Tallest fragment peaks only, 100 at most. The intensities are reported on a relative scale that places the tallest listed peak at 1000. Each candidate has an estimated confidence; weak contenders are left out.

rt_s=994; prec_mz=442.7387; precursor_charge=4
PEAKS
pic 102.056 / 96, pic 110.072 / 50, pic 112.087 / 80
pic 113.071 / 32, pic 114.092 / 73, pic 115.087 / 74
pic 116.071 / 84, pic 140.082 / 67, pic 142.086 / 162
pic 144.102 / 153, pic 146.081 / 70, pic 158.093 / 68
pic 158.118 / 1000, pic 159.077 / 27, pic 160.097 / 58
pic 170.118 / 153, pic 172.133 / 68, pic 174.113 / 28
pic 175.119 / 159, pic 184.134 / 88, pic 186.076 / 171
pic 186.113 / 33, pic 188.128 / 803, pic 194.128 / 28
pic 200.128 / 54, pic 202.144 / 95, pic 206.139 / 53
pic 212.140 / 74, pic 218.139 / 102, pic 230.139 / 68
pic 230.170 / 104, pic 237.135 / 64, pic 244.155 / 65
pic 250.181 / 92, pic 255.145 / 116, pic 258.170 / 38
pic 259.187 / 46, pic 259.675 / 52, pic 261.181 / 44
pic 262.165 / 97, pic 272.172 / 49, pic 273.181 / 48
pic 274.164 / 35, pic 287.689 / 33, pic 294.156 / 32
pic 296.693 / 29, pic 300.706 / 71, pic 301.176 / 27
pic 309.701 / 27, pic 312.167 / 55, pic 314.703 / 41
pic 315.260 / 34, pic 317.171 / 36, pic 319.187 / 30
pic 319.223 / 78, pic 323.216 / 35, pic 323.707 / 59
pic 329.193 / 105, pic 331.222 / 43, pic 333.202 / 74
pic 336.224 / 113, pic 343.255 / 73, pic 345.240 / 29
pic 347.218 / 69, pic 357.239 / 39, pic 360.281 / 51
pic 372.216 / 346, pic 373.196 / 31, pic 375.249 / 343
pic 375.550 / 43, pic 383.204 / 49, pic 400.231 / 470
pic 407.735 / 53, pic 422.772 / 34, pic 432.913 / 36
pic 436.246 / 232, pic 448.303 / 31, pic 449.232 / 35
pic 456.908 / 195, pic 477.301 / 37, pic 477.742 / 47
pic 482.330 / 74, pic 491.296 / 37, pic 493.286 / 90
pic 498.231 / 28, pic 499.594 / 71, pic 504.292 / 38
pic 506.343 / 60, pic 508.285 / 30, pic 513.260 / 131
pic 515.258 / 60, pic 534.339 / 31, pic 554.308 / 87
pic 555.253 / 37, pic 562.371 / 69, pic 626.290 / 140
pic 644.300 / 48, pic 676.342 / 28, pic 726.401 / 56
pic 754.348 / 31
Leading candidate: (tmt)-LREDAGPREDAGPR
ID confidence: secure
Also possible: none in contention
Modified residues: a TMT 6/10/11-plex tag on the N-terminus
Molecular formula: C70[13C]4H123N24[15N]O25
Backbone bonds with an ion: 12 of 13
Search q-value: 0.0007
From protein: LEM domain-containing protein 2 (Lemd2, Q6DVA0)
Location: 50-63
Organism: Mus musculus
Peak labels:
175.12  y1
272.17  y2
329.19  y3
400.23  y4
515.26  y5
644.30  y6
449.23  y8++
477.74  y9++
513.26  y10++
343.26  b1
250.18  b2++
314.70  b3++
372.22  b4++
407.74  b5++
436.25  b6++
375.55  b8+++
456.91  b10+++
499.59  b12+++
158.09  y1-NH3
255.15  y2-NH3
312.17  y3-NH3
383.20  y4-NH3
498.23  y5-NH3
626.29  y6-H2O
482.33  b2-NH3
726.40  b4-NH3
554.31  b8-NH3++
676.34  b10-NH3++
315.26  a1
102.06  imm(E)
112.09  imm(R-NH3)
230.17  whole tag

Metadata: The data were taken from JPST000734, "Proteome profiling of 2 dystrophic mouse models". Sample from Mus musculus. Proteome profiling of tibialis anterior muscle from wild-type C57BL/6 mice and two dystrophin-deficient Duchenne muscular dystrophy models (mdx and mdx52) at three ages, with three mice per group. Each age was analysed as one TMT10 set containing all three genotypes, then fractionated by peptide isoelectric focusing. Recorded for this sample: strain: C57BL/6 background; material: tibialis anterior muscle; health: mixed: healthy and Duchenne muscular dystrophy models; time: 16 weeks of age; multiplexed genotypes: wild type, mdx, mdx52 (3 mice each); fraction: IEF fraction 62. Enzyme used for proteolysis: trypsin. The peptide ions were fragmented by HCD; the mass spectrometer was Q Exactive.